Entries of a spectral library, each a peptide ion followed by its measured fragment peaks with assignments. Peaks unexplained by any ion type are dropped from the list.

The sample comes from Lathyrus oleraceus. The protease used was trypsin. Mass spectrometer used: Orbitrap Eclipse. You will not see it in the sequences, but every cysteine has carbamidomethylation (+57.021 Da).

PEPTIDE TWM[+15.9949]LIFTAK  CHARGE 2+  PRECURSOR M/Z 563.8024
• 839.470,91.50 = y7
• 821.460,3.38 = y7-18
• 775.472,78.52 = y7-64
• 692.435,62.01 = y6
• 579.351,31.01 = y5
• 548.256,7.00 = b4
• 531.803,9.56 = parent-64(2+)
• 513.280,8.60 = y8(2+)
• 504.766,11.58 = y8-17(2+)
• 481.279,4.55 = y8-64(2+)
• 466.267,45.90 = y4
• 448.256,5.34 = y4-18
• 435.171,15.50 = b3
• 374.211,14.51 = int M[+15.9949]LI
• 371.171,4.75 = b3-64
• 334.122,5.58 = int WM[+15.9949]
• 319.198,25.78 = y3
• 288.135,46.90 = b2
• 270.124,5.27 = b2-18
• 261.127,9.95 = int M[+15.9949]L
• 260.140,100.00 = a2
• 233.132,5.98 = int M[+15.9949]L-28
• 227.176,4.03 = int LI
• 218.150,13.98 = y2
• 199.181,4.53 = int LI-28
• 159.091,14.58 = immonium W
• 147.113,15.05 = y1
• 130.086,7.95 = y1-17
• 129.102,13.01 = y1-18
• 120.081,12.25 = immonium F
• 86.096,12.22 = immonium L/I
• 84.080,5.08 = immonium K-17
ID confidence: confident, 99%

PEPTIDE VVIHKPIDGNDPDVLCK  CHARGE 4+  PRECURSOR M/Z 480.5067
• 731.375,19.35 = y6
• 700.863,13.13 = b13(2+)
• 634.324,36.76 = y5
• 612.262,19.96 = int PIDGND
• 594.824,93.92 = b11(2+)
• 586.312,15.15 = b11-17(2+)
• 577.382,9.87 = b5
• 528.798,7.25 = b10-17(2+)
• 519.296,54.61 = y4
• 449.289,10.35 = b4
• 420.228,87.75 = y3
• 402.126,7.34 = int DGND
• 366.192,26.30 = y6(2+)
• 312.156,7.98 = int PDV
• 307.144,100.00 = y2
• 290.118,10.74 = y2-17
• 289.133,12.33 = y2-18
• 199.144,28.58 = b2
• 171.149,56.22 = a2
• 147.113,22.07 = y1
• 133.043,10.75 = immonium C(cam)
• 130.086,15.37 = y1-17
• 129.102,28.96 = y1-18
• 110.071,17.14 = immonium H
ID confidence: confident, 99%

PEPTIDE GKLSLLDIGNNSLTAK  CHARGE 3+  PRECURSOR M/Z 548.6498
• 1032.532,11.40 = y10
• 917.502,10.31 = y9
• 804.421,100.00 = y8
• 787.395,29.17 = y8-17
• 786.415,4.73 = y8-18
• 747.399,32.52 = y7
• 730.374,6.29 = y7-17
• 727.434,92.97 = b7
• 709.421,7.98 = b7-18
• 633.355,23.74 = y6
• 616.329,4.60 = y6-17
• 612.407,13.28 = b6
• 519.311,21.47 = y5
• 499.323,22.78 = b5
• 481.312,5.55 = b5-18
• 471.329,5.80 = a5
• 432.280,10.02 = y4
• 429.234,5.55 = int SLLD
• 386.239,6.39 = b4
• 342.202,5.70 = int LLD
• 319.197,22.60 = y3
• 299.207,8.02 = b3
• 281.196,8.63 = b3-18
• 229.117,6.66 = int LD
• 218.149,12.95 = y2
• 201.122,22.99 = y2-17
• 186.122,13.04 = b2
• 171.112,4.74 = int IG
• 147.112,13.81 = y1
• 130.085,8.56 = y1-17
• 129.101,22.75 = y1-18
ID confidence: confident, 99%

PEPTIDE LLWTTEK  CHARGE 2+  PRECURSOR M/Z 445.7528
• 777.415,18.62 = y6
• 759.400,1.79 = y6-18
• 664.331,75.44 = y5
• 647.306,3.18 = y5-17
• 646.321,9.21 = y5-18
• 518.229,4.21 = int WTTE
• 478.252,31.47 = y4
• 460.241,4.50 = y4-18
• 377.204,31.05 = y3
• 359.193,4.68 = y3-18
• 324.156,7.31 = y5-17(2+)
• 300.172,3.45 = int LW
• 288.135,5.69 = int WT
• 276.156,11.07 = y2
• 272.176,2.61 = int LW-28
• 270.124,2.89 = int WT-18
• 260.139,1.69 = int WT-28
• 258.145,9.10 = y2-18
• 231.097,2.53 = int TE
• 227.176,9.50 = b2
• 203.103,2.57 = int TT
• 199.181,70.61 = a2
• 185.092,3.05 = int TT-18
• 159.092,24.46 = immonium W
• 147.113,13.55 = y1
• 130.086,7.69 = y1-17
• 129.102,13.51 = y1-18
• 102.055,1.91 = immonium E
• 86.096,100.00 = immonium L/I
• 84.081,9.46 = immonium K-17
• 84.044,3.83 = immonium E-18
ID confidence: confident, 99%